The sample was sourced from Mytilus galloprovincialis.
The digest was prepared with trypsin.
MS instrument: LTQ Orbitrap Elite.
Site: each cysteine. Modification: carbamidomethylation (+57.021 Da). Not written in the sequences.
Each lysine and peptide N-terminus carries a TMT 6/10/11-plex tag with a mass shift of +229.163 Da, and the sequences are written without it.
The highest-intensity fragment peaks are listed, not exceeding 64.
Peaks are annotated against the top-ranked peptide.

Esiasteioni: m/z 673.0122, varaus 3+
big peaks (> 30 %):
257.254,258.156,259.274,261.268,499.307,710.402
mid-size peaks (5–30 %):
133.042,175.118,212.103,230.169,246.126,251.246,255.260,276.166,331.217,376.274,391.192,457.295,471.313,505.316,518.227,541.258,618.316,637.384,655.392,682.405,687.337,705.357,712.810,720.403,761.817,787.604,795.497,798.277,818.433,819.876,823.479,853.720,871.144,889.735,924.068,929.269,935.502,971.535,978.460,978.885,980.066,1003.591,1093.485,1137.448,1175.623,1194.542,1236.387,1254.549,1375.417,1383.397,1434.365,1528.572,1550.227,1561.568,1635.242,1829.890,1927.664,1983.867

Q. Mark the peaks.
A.
y1 +R 175.118
y2 +T 276.166
y3 +D 391.192
y5 +NI 618.316
y6 +S 705.357
y7 +I 818.433
y8 +C 978.460
y9 +D 1093.485
y10 +T 1194.542
b1 +T 331.217
b3 +PA 499.307
b5 +PN 710.402
b6 +L 823.479
y2-H2O 258.156
y6-H2O 687.337
a3 471.313
a5 682.405
PN internal 212.103
PNLTD internal 541.258
immonium C(cam) 133.042
cleaved tag 230.169

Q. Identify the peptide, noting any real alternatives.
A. TPAPNLTDCISNIDTR, near certain, 99%

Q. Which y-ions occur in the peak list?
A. y1, y2, y3, y5, y6, y7, y8, y9 and y10.

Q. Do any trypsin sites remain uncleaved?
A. Missed sites: 0.